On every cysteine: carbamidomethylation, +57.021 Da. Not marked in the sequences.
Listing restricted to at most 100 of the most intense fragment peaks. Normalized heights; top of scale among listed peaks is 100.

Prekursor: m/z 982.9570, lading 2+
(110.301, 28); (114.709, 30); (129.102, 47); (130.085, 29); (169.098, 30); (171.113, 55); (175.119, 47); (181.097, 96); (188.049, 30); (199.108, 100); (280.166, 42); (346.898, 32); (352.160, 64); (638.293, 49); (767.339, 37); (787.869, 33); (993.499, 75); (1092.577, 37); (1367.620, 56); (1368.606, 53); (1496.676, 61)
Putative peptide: GNPTVECDVLLESGVM(diox)GR
Conf.: very low, 35%
Competing matches: none in contention
Assigned peaks:
  175.12 y(1)
  638.29 y(6)
  767.34 y(7)
  993.50 y(9)
  1092.58 y(10)
  1367.62 y(12)
  1496.68 y(13)
  352.16 b(4)-H2O
  171.11 PT-CO internal
  181.10 PT-H2O internal
  199.11 PT internal

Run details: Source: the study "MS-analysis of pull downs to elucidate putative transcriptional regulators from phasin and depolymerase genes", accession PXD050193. Taxonomy: Cupriavidus necator H16. Conditions of this sample: strain: Re2058/pCB113 (derived from H16); material: promoter pull-down eluate from crude protein extract; medium: mineral salts medium with canola oil and urea; treatment: promoter DNA pull-down. For digestion, trypsin was used. Spectrometer: Q Exactive HF. Fragment m/z values are singly charged equivalents where a charge could be assigned, and as recorded otherwise.